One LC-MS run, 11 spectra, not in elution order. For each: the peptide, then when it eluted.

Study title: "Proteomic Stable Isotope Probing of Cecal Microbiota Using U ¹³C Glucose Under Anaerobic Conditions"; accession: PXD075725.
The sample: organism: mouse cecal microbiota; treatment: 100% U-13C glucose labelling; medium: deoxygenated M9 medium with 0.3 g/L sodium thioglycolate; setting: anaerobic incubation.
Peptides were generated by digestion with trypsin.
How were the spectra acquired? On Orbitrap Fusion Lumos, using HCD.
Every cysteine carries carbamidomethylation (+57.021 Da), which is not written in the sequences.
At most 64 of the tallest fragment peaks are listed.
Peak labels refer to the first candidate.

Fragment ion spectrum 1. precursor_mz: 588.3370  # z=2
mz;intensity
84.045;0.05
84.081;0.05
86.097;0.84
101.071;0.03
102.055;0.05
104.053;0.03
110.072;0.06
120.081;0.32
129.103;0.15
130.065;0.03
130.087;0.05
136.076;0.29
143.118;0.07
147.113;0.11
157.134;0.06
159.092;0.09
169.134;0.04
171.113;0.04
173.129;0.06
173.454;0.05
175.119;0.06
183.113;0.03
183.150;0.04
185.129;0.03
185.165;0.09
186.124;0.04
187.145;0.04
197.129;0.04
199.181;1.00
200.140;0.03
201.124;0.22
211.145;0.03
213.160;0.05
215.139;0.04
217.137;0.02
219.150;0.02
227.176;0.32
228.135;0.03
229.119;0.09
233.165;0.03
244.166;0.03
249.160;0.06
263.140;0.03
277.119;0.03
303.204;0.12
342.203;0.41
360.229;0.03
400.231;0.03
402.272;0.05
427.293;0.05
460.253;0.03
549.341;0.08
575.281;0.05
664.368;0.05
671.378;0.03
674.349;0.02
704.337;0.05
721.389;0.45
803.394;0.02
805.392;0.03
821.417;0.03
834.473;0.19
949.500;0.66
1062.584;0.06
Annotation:
  147.113 y(1)
  303.204 y(3)
  402.272 y(4)
  549.341 y(5)
  664.368 y(6)
  721.389 y(7)
  834.473 y(8)
  949.500 y(9)
  1062.584 y(10)
  227.176 b(2)
  342.203 b(3)
  129.103 y(1)-H2O
  130.087 y(1)-NH3
  199.181 a(2)
  143.118 int. IG-CO
  171.113 int. IG
  201.124 int. LD-CO
  229.119 int. LD
  84.081 imm K-NH3
  86.097 imm L/I
  120.081 imm F
Leading candidate: LLDIGDFVGVK
ID confidence: secure
Retention time: 71.9 min

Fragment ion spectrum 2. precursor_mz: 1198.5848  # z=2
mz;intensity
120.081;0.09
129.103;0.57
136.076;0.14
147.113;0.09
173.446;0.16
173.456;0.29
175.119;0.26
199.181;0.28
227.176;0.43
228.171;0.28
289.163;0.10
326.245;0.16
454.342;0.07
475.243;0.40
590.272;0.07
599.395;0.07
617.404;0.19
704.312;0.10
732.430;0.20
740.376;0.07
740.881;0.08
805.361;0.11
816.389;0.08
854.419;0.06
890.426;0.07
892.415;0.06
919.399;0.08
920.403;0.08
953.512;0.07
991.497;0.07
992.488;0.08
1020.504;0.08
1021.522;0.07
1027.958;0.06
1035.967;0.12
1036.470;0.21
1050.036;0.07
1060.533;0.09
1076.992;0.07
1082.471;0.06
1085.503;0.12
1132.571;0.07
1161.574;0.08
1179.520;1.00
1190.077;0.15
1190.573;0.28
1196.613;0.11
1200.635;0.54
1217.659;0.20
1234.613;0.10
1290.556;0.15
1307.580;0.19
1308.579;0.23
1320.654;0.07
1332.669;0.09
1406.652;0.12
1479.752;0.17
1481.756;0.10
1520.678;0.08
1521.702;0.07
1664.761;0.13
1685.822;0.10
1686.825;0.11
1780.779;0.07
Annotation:
  175.119 y(1)
  289.163 y(2)
  475.243 y(3)
  590.272 y(4)
  704.312 y(5)
  805.361 y(6)
  919.399 y(7)
  1082.471 y(8)
  1179.520 y(9)
  1307.580 y(10)
  1406.652 y(11)
  1520.678 y(12)
  1664.761 y(14)
  1035.967 y(17)^2
  1085.503 y(18)^2
  227.176 b(2)
  326.245 b(3)
  454.342 b(4)
  617.404 b(5)
  732.430 b(6)
  1217.659 b(11)
  1290.556 y(10)-NH3
  1076.992 y(18)-NH3^2
  599.395 b(5)-H2O
  1200.635 b(11)-NH3
  199.181 a(2)
  1190.077 parent-NH3^2
  228.171 int. VK
  136.076 imm Y
  920.403 y(7) iso1
  1036.470 y(17)^2 iso1
  1190.573 parent-NH3^2 iso1
  1308.579 y(10) iso1
Leading candidate: LIVKYDGSNVQPYNTNDWNR
ID confidence: secure
Retention time: 44.3 min

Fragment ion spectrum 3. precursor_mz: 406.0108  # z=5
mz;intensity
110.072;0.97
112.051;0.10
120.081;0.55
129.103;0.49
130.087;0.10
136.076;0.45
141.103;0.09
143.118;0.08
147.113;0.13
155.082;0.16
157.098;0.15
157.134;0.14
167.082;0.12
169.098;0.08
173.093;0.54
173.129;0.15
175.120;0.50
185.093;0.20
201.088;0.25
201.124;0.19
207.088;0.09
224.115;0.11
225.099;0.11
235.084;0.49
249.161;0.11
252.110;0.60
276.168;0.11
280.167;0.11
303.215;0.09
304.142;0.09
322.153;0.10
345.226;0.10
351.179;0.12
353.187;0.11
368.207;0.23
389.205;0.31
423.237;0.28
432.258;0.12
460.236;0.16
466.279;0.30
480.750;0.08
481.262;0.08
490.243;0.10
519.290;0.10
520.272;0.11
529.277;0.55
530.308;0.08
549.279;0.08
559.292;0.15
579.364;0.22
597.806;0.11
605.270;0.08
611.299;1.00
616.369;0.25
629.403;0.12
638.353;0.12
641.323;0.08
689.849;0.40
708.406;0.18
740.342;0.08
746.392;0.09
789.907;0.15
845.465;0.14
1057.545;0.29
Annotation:
  175.120 y(1)
  303.215 y(2)
  466.279 y(3)
  579.364 y(4)
  708.406 y(5)
  845.465 y(6)
  423.237 y(6)^2
  480.750 y(7)^2
  1057.545 y(8)
  529.277 y(8)^2
  353.187 y(8)^3
  597.806 y(9)^2
  641.323 y(10)^2
  689.849 y(11)^2
  460.236 y(11)^3
  746.392 y(12)^2
  789.907 y(13)^2
  559.292 y(14)^3
  351.179 b(3)
  520.272 y(8)-H2O^2
  157.098 int. PS-CO
  167.082 int. PS-H2O
  173.129 int. SL-CO
  185.093 int. PS
  201.124 int. SL
  207.088 int. SH-H2O
  224.115 int. NH-CO
  225.099 int. SH
  252.110 int. NH
  304.142 int. HPS-H2O
  322.153 int. HPS
  110.072 imm H
  136.076 imm Y
Leading candidate: VNHPSLPSHPDHELYKR
ID confidence: secure
Retention time: 13.8 min

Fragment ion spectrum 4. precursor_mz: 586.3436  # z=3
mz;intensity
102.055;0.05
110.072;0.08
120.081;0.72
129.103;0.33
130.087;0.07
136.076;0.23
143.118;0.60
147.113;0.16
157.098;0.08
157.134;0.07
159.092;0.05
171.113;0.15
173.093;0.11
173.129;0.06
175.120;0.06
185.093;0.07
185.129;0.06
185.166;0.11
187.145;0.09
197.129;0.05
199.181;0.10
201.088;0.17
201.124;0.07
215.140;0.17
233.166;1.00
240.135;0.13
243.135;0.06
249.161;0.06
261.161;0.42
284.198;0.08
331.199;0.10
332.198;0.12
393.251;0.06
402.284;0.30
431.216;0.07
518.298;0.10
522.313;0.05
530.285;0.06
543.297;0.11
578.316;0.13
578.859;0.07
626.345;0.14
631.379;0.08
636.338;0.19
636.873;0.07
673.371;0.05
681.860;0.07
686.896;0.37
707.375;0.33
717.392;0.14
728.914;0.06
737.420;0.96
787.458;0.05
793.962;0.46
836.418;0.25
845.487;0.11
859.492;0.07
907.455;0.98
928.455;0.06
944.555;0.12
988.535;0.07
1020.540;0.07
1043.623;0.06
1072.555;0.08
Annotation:
  147.113 y(1)
  402.284 y(3)
  717.392 y(6)
  845.487 y(7)
  944.555 y(8)
  1043.623 y(9)
  522.313 y(9)^2
  578.859 y(10)^2
  686.896 y(12)^2
  737.420 y(13)^2
  793.962 y(14)^2
  171.113 b(2)
  284.198 b(3)
  129.103 y(1)-H2O
  130.087 y(1)-NH3
  143.118 a(2)
  431.216 int. ITTD
  102.055 imm E
Leading candidate: GLITTDIVVKAEDVRK
ID confidence: secure
Retention time: 42.7 min

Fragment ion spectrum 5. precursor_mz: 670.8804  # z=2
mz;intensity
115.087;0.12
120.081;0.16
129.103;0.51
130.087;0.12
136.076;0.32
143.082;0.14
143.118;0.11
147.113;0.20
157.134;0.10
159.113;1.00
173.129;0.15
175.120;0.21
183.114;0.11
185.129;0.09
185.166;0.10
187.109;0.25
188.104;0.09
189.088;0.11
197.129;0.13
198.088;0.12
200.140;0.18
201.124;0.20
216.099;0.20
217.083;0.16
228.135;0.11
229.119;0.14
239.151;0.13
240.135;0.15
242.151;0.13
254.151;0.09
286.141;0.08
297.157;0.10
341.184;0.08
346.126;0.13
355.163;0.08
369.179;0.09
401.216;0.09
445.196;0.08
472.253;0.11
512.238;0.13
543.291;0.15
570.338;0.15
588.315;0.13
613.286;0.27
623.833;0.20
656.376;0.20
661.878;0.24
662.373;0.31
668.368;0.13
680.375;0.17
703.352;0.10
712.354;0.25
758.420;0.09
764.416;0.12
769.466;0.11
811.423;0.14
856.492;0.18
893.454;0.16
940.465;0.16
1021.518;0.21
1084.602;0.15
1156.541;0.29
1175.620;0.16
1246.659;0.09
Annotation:
  175.120 y(1)
  401.216 y(3)
  472.253 y(4)
  543.291 y(5)
  656.376 y(6)
  769.466 y(7)
  856.492 y(8)
  1084.602 y(10)
  239.151 b(2)-H2O
  240.135 b(2)-NH3
  355.163 b(3)-NH3
  668.368 b(6)-NH3
  661.878 parent-H2O^2
  662.373 parent-NH3^2
  369.179 int. AAPE
Leading candidate: QKDLSILAAPER
ID confidence: secure
Retention time: 24.8 min

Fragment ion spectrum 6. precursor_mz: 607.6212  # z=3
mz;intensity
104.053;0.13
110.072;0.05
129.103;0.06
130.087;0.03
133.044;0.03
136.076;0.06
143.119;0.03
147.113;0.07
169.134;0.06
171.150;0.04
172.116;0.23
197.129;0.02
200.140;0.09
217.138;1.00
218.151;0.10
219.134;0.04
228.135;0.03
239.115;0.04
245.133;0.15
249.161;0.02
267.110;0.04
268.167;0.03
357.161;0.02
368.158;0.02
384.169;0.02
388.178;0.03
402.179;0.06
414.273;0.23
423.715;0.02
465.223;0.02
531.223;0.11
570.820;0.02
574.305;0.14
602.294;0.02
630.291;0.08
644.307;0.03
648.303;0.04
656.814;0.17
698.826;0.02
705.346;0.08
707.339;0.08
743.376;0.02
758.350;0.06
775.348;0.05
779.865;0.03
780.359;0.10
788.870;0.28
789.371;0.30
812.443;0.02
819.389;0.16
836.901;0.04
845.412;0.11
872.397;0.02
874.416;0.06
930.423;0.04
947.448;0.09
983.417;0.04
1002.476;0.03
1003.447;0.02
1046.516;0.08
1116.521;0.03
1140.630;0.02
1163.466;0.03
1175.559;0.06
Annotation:
  147.113 y(1)
  218.151 y(2)
  414.273 y(4)
  574.305 y(5)
  705.346 y(6)
  819.389 y(7)
  947.448 y(8)
  1046.516 y(9)
  1175.559 y(10)
  656.814 y(11)^2
  707.339 y(12)^2
  788.870 y(13)^2
  845.412 y(14)^2
  245.133 b(2)
  775.348 b(6)
  388.178 b(6)^2
  874.416 b(7)
  1002.476 b(8)
  1116.521 b(9)
  129.103 y(1)-H2O
  130.087 y(1)-NH3
  200.140 y(2)-H2O
  930.423 y(8)-NH3
  648.303 y(11)-NH3^2
  698.826 y(12)-NH3^2
  779.865 y(13)-H2O^2
  780.359 y(13)-NH3^2
  836.901 y(14)-NH3^2
  217.138 a(2)
  169.134 int. PV-CO
  197.129 int. PV
  228.135 int. VQ
  239.115 int. TH
  267.110 int. HE
  268.167 int. PVA
  357.161 int. CPV
  368.158 int. THE
  384.169 int. YTH-H2O
  402.179 int. YTH
  531.223 int. YTHE
  104.053 imm M
  110.072 imm H
  133.044 imm C(cam)
  136.076 imm Y
  789.371 y(13)^2 iso1
Leading candidate: MIYTHEVQNMCPVAK
ID confidence: secure
Retention time: 28.9 min

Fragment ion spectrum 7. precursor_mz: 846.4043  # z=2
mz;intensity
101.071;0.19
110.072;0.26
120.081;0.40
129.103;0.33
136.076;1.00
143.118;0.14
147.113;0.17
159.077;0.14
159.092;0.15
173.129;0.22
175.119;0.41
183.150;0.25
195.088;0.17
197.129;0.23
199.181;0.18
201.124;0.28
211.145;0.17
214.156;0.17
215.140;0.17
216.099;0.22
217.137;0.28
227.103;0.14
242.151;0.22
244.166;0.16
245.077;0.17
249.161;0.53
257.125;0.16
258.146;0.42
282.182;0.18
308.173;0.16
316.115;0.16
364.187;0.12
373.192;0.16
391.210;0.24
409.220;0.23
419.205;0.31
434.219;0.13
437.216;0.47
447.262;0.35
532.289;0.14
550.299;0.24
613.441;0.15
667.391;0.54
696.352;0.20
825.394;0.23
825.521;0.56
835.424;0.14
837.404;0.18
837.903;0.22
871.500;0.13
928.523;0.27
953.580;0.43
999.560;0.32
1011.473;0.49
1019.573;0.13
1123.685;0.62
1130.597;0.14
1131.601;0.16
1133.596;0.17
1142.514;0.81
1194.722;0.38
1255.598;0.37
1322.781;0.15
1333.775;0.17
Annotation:
  175.119 y(1)
  434.219 y(4)
  696.352 y(6)
  825.394 y(7)
  1011.473 y(8)
  1142.514 y(9)
  1255.598 y(10)
  437.216 b(4)
  550.299 b(5)
  419.205 b(4)-H2O
  532.289 b(5)-H2O
  215.140 a(2)
  409.220 a(4)
  837.404 parent-H2O^2
  308.173 int. LGH
  110.072 imm H
  136.076 imm Y
  159.092 imm W
  837.903 parent-H2O^2 iso1
Leading candidate: ELGHIMWEYVGMAR
ID confidence: secure
Retention time: 66.0 min

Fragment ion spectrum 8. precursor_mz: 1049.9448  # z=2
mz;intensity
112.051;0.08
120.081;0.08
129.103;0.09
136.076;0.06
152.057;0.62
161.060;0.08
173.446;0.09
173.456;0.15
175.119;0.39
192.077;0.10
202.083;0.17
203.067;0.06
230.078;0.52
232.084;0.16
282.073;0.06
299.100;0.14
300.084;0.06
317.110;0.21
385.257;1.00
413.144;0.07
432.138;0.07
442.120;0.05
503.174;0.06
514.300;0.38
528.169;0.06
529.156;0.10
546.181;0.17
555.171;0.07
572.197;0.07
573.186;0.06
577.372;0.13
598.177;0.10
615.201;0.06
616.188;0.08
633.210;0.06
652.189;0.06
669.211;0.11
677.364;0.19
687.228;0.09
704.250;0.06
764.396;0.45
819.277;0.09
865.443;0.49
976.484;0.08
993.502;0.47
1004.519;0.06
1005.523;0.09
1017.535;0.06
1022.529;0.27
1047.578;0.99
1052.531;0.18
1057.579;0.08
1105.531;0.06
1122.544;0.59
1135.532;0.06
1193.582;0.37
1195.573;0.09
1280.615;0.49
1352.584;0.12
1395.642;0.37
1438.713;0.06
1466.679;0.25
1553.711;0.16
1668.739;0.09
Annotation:
  175.119 y(1)
  385.257 y(3)
  514.300 y(4)
  677.364 y(5)
  764.396 y(6)
  865.443 y(7)
  993.502 y(8)
  1122.544 y(9)
  1193.582 y(10)
  1280.615 y(11)
  1395.642 y(12)
  1466.679 y(13)
  1553.711 y(14)
  1668.739 y(15)
  230.078 b(2)
  317.110 b(3)
  546.181 b(5)
  633.210 b(6)
  704.250 b(7)
  819.277 b(8)
  976.484 y(8)-NH3
  299.100 b(3)-H2O
  300.084 b(3)-NH3
  413.144 b(4)-H2O
  528.169 b(5)-H2O
  529.156 b(5)-NH3
  615.201 b(6)-H2O
  616.188 b(6)-NH3
  687.228 b(7)-NH3
  202.083 a(2)
  203.067 int. DS
  432.138 int. DSND
  136.076 imm Y
Leading candidate: NDSNDSADSAEQTSYEPIR
ID confidence: secure
Retention time: 23.8 min

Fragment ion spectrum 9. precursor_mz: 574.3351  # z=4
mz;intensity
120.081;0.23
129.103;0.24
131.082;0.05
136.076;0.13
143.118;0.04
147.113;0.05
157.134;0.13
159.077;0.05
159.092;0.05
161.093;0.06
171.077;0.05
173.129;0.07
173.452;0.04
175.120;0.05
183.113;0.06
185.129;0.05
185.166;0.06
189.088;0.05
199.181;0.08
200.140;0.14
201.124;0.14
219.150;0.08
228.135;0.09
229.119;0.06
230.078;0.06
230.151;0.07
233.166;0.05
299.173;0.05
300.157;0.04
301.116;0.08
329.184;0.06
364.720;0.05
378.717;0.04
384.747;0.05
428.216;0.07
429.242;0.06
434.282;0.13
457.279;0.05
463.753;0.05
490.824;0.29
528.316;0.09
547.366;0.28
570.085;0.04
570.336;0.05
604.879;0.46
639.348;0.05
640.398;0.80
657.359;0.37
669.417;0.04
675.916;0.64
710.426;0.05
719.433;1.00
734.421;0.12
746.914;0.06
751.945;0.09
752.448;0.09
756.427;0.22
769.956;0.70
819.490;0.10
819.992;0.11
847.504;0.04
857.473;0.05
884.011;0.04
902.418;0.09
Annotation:
  175.120 y(1)
  669.417 y(6)
  384.747 y(7)^2
  434.282 y(8)^2
  490.824 y(9)^2
  547.366 y(10)^2
  604.879 y(11)^2
  640.398 y(12)^2
  675.916 y(13)^2
  719.433 y(14)^2
  769.956 y(15)^2
  819.490 y(16)^2
  884.011 y(17)^2
  230.151 b(2)
  457.279 b(4)
  528.316 b(5)
  657.359 b(6)
  329.184 b(6)^2
  756.427 b(7)
  378.717 b(7)^2
  857.473 b(8)
  429.242 b(8)^2
  710.426 y(14)-H2O^2
  639.348 b(6)-H2O
  463.753 b(9)-H2O^2
  570.085 parent-NH3^4
  131.082 int. SA-CO
  157.134 int. LA-CO
  159.077 int. SA
  161.093 int. TS-CO
  171.077 int. TS-H2O
  173.129 int. VT-CO
  183.113 int. VT-H2O
  185.129 int. LA
  189.088 int. TS
  200.140 int. NL-CO
  201.124 int. VT
  228.135 int. NL
  229.119 int. EV
  299.173 int. NLA
  300.157 int. AEV
  428.216 int. NLAE
  570.336 parent-NH3^4 iso1
  819.992 y(16)^2 iso1
Leading candidate: TKNLAEVTSAADILVVAIGRPR
ID confidence: secure
Retention time: 72.4 min

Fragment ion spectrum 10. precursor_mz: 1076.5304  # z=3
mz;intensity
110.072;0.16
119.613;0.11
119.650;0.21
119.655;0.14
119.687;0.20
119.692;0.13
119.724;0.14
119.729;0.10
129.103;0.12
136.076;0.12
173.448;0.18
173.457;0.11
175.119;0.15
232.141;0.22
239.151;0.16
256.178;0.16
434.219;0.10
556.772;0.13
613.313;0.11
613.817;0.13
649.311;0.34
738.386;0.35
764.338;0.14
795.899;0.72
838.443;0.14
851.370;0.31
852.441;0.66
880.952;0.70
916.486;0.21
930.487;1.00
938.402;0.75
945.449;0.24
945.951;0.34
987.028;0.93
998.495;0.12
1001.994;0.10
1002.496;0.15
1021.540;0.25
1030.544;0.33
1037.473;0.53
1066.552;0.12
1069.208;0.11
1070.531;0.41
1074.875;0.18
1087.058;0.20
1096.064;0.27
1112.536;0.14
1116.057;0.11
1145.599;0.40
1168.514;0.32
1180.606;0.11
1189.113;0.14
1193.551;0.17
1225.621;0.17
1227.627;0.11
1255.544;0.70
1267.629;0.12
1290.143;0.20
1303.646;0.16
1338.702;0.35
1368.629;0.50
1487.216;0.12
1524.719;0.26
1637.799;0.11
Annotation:
  175.119 y(1)
  232.141 y(2)
  434.219 y(4)
  649.311 y(6)
  764.338 y(7)
  851.370 y(8)
  938.402 y(9)
  1037.473 y(10)
  1168.514 y(11)
  1255.544 y(12)
  1368.629 y(13)
  1524.719 y(15)
  1637.799 y(16)
  945.449 y(18)^2
  1001.994 y(19)^2
  256.178 b(2)
  998.495 b(9)
  1112.536 b(10)
  556.772 b(10)^2
  1225.621 b(11)
  613.313 b(11)^2
  1338.702 b(12)
  738.386 b(13)^2
  795.899 b(14)^2
  852.441 b(15)^2
  880.952 b(16)^2
  930.487 b(17)^2
  987.028 b(18)^2
  1030.544 b(19)^2
  1096.064 b(20)^2
  1145.599 b(21)^2
  1189.113 b(22)^2
  1290.143 b(24)^2
  239.151 b(2)-NH3
  1021.540 b(19)-H2O^2
  1087.058 b(20)-H2O^2
  1180.606 b(22)-NH3^2
  1070.531 parent-H2O^3
  110.072 imm H
  613.817 b(11)^2 iso1
  945.951 y(18)^2 iso1
  1002.496 y(19)^2 iso1
Leading candidate: VRPETQSAENILHDLGVLSMVSSDSQAMGR
ID confidence: secure
Retention time: 75.7 min

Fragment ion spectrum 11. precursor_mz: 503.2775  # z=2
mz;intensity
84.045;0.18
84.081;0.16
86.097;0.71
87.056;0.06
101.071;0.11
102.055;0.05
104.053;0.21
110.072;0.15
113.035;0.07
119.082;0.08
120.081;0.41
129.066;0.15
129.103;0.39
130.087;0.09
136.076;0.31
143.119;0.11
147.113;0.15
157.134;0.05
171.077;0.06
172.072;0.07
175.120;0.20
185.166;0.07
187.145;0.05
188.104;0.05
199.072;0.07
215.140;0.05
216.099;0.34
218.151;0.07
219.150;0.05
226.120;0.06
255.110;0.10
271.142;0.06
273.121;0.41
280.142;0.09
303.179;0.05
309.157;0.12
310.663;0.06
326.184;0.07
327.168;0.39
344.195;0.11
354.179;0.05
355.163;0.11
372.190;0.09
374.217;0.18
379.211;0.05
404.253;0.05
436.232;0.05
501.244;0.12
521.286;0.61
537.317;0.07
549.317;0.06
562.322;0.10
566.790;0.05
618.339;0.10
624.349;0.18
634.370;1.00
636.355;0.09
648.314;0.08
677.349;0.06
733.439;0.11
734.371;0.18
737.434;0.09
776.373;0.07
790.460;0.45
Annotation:
  175.120 y(1)
  303.179 y(2)
  374.217 y(3)
  521.286 y(4)
  634.370 y(5)
  733.439 y(6)
  790.460 y(7)
  216.099 b(2)
  273.121 b(3)
  372.190 b(4)
  199.072 b(2)-NH3
  255.110 b(3)-H2O
  354.179 b(4)-H2O
  355.163 b(4)-NH3
  188.104 a(2)
  344.195 a(4)
  172.072 int. NG
  271.142 int. NGV
  84.045 imm Q-NH3
  86.097 imm L/I
  87.056 imm N
  101.071 imm Q
  120.081 imm F
Leading candidate: TNGVIFAQR
ID confidence: secure
Retention time: 19.4 min